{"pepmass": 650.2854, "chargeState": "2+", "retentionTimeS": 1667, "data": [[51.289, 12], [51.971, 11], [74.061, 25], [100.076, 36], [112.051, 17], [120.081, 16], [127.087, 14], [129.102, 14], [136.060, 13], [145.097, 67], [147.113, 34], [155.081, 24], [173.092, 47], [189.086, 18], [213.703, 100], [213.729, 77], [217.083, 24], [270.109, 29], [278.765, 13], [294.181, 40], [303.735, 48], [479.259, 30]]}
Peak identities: 147.113 y1, 294.181 y2, 479.259 y4, 173.092 b2, 129.102 y1-H2O, 155.081 b2-H2O, 270.109 b3-H2O, 145.097 a2, 189.086 internal TD-CO, 217.083 internal TD, 74.061 imm(T), 120.081 imm(F)
Matches:
1. ATDTGM(ox)NNGQFK - 90%
Calculated monoisotopic mass: 1298.5561 Da; Precursor error: +0.1 ppm; Matched intensity: 52%; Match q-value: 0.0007

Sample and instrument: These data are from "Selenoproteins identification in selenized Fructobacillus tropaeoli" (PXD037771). Sampled organism(s): Fructobacillus tropaeoli. The sample: strain: CRL 2034; material: cell-free extract; medium: MRSf; time: 24 h growth; extract: size-exclusion chromatography selenium peak fraction, trypsin digest. The protein sample was treated with trypsin for digestion. The instrument in this experiment was Q Exactive HF; ions were fragmented by HCD.